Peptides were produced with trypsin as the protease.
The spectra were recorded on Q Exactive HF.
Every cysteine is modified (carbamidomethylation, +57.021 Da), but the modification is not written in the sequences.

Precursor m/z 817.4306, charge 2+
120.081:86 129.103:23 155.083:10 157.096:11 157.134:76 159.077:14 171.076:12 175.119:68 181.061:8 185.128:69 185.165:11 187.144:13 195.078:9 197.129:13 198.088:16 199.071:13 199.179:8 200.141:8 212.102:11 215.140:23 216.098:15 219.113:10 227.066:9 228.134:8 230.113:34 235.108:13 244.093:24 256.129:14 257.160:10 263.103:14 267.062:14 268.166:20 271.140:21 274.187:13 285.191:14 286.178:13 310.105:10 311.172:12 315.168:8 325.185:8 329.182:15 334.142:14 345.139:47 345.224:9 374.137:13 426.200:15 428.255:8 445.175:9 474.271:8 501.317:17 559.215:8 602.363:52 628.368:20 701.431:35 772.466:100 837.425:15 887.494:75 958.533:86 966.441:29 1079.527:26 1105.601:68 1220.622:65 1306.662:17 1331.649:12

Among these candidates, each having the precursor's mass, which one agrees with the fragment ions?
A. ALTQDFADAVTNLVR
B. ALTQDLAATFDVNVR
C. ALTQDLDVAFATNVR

A, that is, ALTQDFADAVTNLVR. b and y ions matched in the spectrum: 12 for A, 6 for B and 6 for C.

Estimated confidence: confident
Marked peaks:
y7: 772.466
Imm-F: 120.081
y9: 958.533
a2: 157.134
y8: 887.494
b2: 185.128
y1: 175.119
y10: 1105.601
y11: 1220.622
y5: 602.363
internal TQD: 345.139
y6: 701.431
internal TQ: 230.113
internal QD: 244.093
internal LT: 215.140
b3-H2O: 268.166
y4: 501.317
internal DFA: 334.142
internal DF: 263.103
y2: 274.187
b3: 286.178
internal LT-CO: 187.144
internal DF-CO: 235.108
internal LT-H2O: 197.129
y12-NH3: 1331.649
internal TQ-H2O: 212.102
internal FA: 219.113
y2-NH3: 257.160
internal NL: 228.134
internal VTN: 315.168
internal NL-CO: 200.141
Likely interfering peptide: QSLGGLIEAYEEVAR (2+), giving b2 216.098, b3 329.182, y3 345.224, y4 474.271, y12 1306.662